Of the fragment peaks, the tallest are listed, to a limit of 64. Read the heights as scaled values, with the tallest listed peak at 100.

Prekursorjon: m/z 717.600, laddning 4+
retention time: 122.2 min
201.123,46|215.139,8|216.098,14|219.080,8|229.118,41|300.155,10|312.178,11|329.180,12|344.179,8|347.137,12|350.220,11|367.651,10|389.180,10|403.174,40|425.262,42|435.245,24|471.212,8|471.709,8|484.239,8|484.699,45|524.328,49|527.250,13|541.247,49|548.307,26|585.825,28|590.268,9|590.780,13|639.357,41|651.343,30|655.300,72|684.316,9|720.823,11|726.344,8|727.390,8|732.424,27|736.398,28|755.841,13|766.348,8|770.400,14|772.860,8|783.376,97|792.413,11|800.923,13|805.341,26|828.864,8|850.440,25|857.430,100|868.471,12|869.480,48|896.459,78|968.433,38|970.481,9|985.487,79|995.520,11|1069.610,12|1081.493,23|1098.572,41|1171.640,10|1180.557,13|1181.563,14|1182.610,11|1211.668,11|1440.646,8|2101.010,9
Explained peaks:
312.178 y2 +HR
425.262 y3 +L
524.328 y4 +V
639.357 y5 +D
770.400 y6 +M
857.430 y7 +S
985.487 y8 +Q
1098.572 y9 +L
1211.668 y10 +L
229.118 b2 +DL
300.155 b3 +A
367.651 b6++ +HC(+57.02)H
805.341 b7 +A
403.174 b7++
484.699 b8++ +Y
1081.493 b9 +L
541.247 b9++
1180.557 b10 +V
590.780 b10++
655.300 b11++ +E
1440.646 b12 +M
720.823 b12++
484.239 y8-H2O++
201.123 a2
216.098 int SQ
219.080 int MS
329.180 int SQL
347.137 int MSQ
350.220 int VLH
1181.563 b10 iso1
Call: DLAHC(+57.02)HAYLVEMSQLLQSMDVLHR selected as M+1
Confidence: 85%
Other possibilities: DLAHC(+57.02)HAYLVEMSQ(+0.98)LLQSMDVLHR (5%)
Mods: carbamidomethylation on C5
Chemical formula: C123H196N36O37S3
Explained intensity: 56%
Cleavages seen: 18 of 23
Observed mass: 2866.371 Da (M+1 peak)
Residues whose order the peaks leave open: D1-L2, H4-H6, S13-Q14, H23-R24

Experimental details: The sample was taken from Homo sapiens. Protease for the digest: trypsin. Fragmentation mode: HCD.